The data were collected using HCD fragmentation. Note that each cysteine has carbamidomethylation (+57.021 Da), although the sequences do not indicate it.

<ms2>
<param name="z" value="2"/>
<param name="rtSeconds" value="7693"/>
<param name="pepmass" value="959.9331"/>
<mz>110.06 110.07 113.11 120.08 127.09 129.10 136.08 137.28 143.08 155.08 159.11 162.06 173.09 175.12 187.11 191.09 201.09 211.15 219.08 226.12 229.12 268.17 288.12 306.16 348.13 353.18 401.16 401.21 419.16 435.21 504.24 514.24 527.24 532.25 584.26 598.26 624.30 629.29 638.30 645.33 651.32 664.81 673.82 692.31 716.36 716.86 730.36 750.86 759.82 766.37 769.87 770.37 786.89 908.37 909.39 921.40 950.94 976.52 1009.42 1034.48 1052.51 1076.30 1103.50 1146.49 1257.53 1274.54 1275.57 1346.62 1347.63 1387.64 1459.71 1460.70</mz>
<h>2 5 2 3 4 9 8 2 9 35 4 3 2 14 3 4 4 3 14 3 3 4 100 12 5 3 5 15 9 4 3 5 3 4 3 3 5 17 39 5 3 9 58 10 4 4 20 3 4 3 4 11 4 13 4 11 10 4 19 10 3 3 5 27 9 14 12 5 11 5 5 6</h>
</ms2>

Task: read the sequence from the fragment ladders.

The uncharged mass of the precursor at m/z 959.9331 (2+) is 1917.852 Da.

y series from the C-terminal end, starting value H2O + H+ (19.018):
y1 175.12: +156.10 = R
y2 306.16: +131.04 = M
y3 435.21: +129.05 = E
y5 692.31: +257.10 = maybe A + W, or C(+57.02) + P, or E + Q; order not shown
y7 908.37: +216.06 = maybe D + T, or E + S; order not shown
y8 1009.42: +101.05 = T
y9 1146.49: +137.07 = H
y10 1274.54: +128.05 = Q
From the end of the y ladder to the whole peptide (MH+): 644.32 = a gap, not read here

With a proton (1.007) as the starting point, the b ladder from the N-terminus reads:
b2 219.08: +218.07 = maybe A + M(+15.99), or M + S; order not shown
b3 348.13: +129.05 = E
b4 419.16: +71.03 = A
b5 532.25: +113.09 = L/I
b6 645.33: +113.08 = L/I

What the steps support is (218.07 Da)EALLQHT(216.06 Da)(257.10 Da)EMR; they leave the rest open. L is written for L/I.

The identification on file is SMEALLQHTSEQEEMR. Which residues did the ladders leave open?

- SM: calculated 218.073, observed 218.07
- SE: calculated 216.075, observed 216.06
- QE: calculated 257.101, observed 257.10
Total: 1917.856 Da calculated, 1917.852 Da from the precursor.

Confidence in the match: 90%
What each peak is: y1 +R at 175.12, y2 +M at 306.16, y3 +E at 435.21, y5 +QE at 692.31, y7 +SE at 908.37, y8 +T at 1009.42, y9 +H at 1146.49, y10 +Q at 1274.54, y11 +L at 1387.64, y12++ +L at 750.86, b2 +SM at 219.08, b3 +E at 348.13, b4 +A at 419.16, b5 +L at 532.25, b6 +L at 645.33, y10-NH3 at 1257.53, b4-H2O at 401.16, b5-H2O at 514.24, a2 at 191.09, precursor-H2O++ at 950.94, imm. H at 110.07